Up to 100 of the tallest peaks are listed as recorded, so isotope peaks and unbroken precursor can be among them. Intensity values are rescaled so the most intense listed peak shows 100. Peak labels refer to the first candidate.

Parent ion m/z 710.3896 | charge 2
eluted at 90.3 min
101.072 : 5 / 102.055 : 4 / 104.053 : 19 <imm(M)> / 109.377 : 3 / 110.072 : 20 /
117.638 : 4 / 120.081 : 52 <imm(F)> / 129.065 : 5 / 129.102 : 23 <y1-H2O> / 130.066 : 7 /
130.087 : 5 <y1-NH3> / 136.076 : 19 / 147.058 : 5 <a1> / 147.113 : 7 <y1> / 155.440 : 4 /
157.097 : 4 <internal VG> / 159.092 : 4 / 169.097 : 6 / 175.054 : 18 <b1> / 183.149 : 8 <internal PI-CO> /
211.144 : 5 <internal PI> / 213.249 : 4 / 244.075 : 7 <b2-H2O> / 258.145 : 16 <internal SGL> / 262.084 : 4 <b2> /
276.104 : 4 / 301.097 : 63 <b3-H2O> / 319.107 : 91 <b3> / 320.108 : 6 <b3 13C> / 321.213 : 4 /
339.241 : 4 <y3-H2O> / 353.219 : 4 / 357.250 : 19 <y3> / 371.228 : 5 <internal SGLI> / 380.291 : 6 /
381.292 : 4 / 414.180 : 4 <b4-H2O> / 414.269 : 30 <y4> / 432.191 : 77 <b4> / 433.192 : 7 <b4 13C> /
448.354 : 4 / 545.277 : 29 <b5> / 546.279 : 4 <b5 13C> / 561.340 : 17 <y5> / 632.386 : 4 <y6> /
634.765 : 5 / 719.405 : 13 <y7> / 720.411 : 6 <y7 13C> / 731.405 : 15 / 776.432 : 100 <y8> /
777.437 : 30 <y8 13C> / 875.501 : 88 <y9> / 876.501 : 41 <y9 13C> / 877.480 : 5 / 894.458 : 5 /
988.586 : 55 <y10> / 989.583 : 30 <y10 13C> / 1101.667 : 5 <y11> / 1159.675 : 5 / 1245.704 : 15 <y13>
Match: (carb)-MSGLIVGSAFGPIK
Assignment confidence: almost certain
Modifications: carbamylation on the N-terminus; Molecular formula: C64H106N16O18S; Explained intensity: 86%; Order not fixed by the main ion series: P12-I13

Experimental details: The sample was sourced from Homo sapiens. Sample conditions: strain: U2OS; treatment: untreated; time: 0 h; extract: His10-SUMO-2 conjugate purification (denaturing). Cleaved with trypsin. Ions fragmented via HCD.